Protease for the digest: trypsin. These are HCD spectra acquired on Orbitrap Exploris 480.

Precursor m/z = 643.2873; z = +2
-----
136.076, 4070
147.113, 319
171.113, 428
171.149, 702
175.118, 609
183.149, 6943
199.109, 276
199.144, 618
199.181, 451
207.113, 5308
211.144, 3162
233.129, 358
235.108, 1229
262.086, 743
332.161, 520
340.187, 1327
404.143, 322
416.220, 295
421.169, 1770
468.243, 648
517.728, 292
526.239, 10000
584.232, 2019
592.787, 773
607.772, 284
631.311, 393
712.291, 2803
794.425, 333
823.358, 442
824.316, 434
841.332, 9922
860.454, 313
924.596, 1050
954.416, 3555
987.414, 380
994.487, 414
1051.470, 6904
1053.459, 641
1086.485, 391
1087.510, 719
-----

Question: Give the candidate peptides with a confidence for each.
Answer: AYPIEQYPC(mmts)R
Probability: 99%

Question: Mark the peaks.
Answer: 526.239 y8²⁺; 841.332 y6; 183.149 int PI-CO; 1051.470 y8; 207.113 a2; 136.076 immonium Y; 954.416 y7; 211.144 int PI; 712.291 y5; 584.232 y4; 421.169 y3; 340.187 int PIE; 235.108 b2; 468.243 int PIEQ; 175.118 y1; 332.161 b3; 631.311 int PIEQY; 404.143 y3-NH3; 517.728 y8-NH3²⁺; 607.772 y9²⁺

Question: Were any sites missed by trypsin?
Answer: The peptide contains none.